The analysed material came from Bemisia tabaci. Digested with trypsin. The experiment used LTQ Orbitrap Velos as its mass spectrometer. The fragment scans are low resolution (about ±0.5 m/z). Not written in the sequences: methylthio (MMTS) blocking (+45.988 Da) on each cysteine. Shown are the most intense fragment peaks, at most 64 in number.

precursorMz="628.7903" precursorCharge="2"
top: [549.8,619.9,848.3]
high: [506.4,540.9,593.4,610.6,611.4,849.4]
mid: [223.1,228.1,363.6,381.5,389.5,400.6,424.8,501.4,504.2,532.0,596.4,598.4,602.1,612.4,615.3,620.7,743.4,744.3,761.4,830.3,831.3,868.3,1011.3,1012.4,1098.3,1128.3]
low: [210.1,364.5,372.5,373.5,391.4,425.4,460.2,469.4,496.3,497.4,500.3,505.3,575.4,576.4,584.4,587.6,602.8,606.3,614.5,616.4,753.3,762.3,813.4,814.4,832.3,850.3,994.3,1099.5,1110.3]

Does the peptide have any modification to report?
The answer is no.

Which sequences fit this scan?
ASSYSQEDNKK (almost certain, 99%)

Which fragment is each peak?
mz,ion
549.8,y9++
619.9,precursor-H2O++
848.3,y7
593.4,y10++
506.4,y8++
540.9,y9-H2O++
849.4,y7 isotope
761.4,y6
1011.3,y8
504.2,y4
1098.3,y9
744.3,y6-NH3
868.3,b8
831.3,y7-NH3
1012.4,y8 isotope
615.3,y5-H2O
228.1,b3-H2O
743.4,y6-H2O
830.3,y7-H2O
1099.5,y9 isotope
1110.3,b10
832.3,y7-NH3 isotope
762.3,y6 isotope
496.3,b5
606.3,b6-H2O
753.3,b7
505.3,y4 isotope
994.3,y8-NH3

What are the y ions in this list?
y4, y6, y7, y8, y9 and y10.

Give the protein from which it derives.
Vitellogenin (BEMITA_LOCUS6365, A0A9P0F443), residues 706 to 716; the same sequence is also encoded elsewhere (other genes: 1).

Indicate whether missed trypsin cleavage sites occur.
1: after K10.

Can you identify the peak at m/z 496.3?
m/z: 496.3 | Ion: b5 | Description: the first 5 residues (ASSYS), charge 1+